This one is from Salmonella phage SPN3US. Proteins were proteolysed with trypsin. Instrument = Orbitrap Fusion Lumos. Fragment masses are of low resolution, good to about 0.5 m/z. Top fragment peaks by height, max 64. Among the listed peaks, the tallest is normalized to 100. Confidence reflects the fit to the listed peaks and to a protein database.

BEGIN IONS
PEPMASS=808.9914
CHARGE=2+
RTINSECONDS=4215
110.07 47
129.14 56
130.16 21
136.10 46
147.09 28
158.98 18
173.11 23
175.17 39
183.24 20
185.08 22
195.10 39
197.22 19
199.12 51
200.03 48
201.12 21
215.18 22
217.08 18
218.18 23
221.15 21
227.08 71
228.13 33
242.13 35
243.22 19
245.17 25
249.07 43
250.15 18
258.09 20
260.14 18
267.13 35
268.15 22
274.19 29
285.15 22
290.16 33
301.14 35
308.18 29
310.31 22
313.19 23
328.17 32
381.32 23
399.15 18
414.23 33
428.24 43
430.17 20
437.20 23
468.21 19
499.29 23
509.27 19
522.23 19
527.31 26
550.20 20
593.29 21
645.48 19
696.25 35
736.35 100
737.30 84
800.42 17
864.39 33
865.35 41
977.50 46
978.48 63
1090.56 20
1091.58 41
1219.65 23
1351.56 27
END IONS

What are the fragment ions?
175.17 = y1 +R, 736.35 = y6, 864.39 = y7 +K, 977.50 = y8 +L, 1090.56 = y9 +L, 645.48 = y11 2+ +AQ, 227.08 = b2 +LL, 328.17 = b3 +T, 399.15 = b4 +A, 527.31 = b5 +Q, 978.48 = b9, 381.32 = b4-H2O, 509.27 = b5-H2O, 199.12 = a2, 499.29 = a5, 136.10 = Imm-Y

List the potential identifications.
LLTAQLLKPYLTSR - 99%